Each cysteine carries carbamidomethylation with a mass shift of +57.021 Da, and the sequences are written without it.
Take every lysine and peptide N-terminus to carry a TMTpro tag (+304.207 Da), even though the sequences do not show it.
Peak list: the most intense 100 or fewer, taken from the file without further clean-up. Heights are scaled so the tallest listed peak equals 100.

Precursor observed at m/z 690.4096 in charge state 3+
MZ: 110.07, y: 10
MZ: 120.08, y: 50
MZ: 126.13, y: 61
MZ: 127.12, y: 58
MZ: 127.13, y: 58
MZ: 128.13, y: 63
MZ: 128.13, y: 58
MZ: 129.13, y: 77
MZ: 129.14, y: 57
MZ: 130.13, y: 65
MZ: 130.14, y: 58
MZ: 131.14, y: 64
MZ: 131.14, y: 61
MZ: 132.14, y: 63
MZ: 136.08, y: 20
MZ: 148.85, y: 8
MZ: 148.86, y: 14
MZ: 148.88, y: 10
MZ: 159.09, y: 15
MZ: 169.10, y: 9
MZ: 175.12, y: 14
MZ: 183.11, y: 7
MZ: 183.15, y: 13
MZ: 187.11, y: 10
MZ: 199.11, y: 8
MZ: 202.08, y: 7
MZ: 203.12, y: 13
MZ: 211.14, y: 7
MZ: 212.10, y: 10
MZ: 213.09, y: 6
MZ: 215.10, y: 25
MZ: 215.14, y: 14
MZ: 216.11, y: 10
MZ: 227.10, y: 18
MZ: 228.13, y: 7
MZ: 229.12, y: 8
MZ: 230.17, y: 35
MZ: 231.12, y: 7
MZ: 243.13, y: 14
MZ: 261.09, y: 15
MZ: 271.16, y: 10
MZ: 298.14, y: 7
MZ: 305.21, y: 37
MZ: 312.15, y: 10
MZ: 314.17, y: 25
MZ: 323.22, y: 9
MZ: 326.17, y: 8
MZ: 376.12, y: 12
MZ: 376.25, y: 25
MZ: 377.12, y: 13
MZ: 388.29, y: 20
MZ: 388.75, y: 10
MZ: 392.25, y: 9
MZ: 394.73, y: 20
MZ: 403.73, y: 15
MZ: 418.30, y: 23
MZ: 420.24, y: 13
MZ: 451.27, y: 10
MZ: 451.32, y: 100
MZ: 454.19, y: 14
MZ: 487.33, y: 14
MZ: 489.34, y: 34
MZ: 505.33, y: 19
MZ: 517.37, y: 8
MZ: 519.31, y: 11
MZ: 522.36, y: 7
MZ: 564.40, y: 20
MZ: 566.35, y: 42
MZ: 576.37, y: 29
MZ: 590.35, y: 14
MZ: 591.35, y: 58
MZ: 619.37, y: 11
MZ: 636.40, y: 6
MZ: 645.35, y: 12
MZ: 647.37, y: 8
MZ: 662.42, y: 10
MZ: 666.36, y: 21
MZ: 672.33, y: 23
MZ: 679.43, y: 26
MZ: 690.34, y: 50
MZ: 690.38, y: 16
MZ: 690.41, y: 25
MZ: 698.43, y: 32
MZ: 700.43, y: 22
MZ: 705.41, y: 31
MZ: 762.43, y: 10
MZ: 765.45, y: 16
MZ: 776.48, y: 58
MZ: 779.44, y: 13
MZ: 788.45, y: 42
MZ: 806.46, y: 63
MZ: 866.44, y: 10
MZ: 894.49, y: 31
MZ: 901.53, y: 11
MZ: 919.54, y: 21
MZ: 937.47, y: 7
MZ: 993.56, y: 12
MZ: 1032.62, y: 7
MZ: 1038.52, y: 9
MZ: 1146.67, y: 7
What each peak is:
y1: 451.32
y2: 566.35
y3: 679.43
y4: 776.48
y4 2+: 388.75
b1: 392.25
b2: 505.33
b3: 576.37
b4: 705.41
b5: 806.46
b6: 919.54
b7: 1032.62
b8: 1146.67
b5-H2O: 788.45
b6-H2O: 901.53
parent 3+: 690.41
LAE internal: 314.17
PLD internal: 326.17
imm F: 120.08
whole tag: 305.21
reporter ion: 126.13
reporter ion: 127.12
reporter ion: 127.13
reporter ion: 128.13
reporter ion: 128.13
reporter ion: 129.13
reporter ion: 129.14
reporter ion: 130.13
reporter ion: 130.14
reporter ion: 131.14
reporter ion: 131.14
reporter ion: 132.14
Best match: SLAETILNFPLDK [0.99]
Calculated mass: 2068.2065 Da
Explained intensity: 57%
Protein match: Exonuclease 3'-5' domain-containing protein 2 (Exd2, Q8VEG4)
Residues: 238-250
Precursor neutral mass: 2068.207 Da
Stretches of unproven order: none

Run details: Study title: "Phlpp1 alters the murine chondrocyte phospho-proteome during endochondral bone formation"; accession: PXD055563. Sample species: Mus musculus. Sample conditions: material: chondrocytes; extract: total protein (unenriched); fraction: 05. Proteins were digested with trypsin. MS instrument: Orbitrap Fusion Lumos.